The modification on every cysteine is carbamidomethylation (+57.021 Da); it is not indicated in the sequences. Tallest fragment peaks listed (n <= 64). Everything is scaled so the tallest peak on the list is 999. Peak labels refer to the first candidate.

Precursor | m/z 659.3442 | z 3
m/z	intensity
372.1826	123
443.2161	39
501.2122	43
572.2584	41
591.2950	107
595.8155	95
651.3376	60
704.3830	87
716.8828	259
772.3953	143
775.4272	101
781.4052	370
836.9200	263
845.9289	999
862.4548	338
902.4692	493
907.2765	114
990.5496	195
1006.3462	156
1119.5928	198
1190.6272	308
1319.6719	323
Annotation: 591.30 y5 | 704.38 y6 +I | 775.43 y7 +A | 862.45 y8 +S | 990.55 y9 +K | 1119.59 y10 +E | 1190.63 y11 +A | 595.82 y11^2 | 1319.67 y12 +E | 716.88 y13^2 +I | 781.41 y14^2 +E | 845.93 y15^2 +E | 902.47 y16^2 +I | 651.34 y12-H2O^2 | 772.40 y14-H2O^2 | 836.92 y15-H2O^2 | 443.22 int. EIEA
Rank 1: ATIEEIEAEKSAIETDVK
Confidence: confident
Precursor neutral mass: 1975.011 Da
Order not fixed by the main ion series: A1-T2, E14-K18

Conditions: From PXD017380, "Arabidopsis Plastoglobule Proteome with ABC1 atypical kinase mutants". Source species: Arabidopsis thaliana. Thylakoids pelleted from leaf homogenate; plastoglobules released by sonication and floated on sucrose, lyophilized; SDS-PAGE, lanes cut into 7 or 9 slices, in-gel trypsin digestion; label-free nano-LC-MS/MS on Q Exactive. Sample conditions: strain: Col-0; time: 2.5 weeks growth; medium: soil, 16 hour photoperiod. The protease here was trypsin. Acquisition was done on Q Exactive.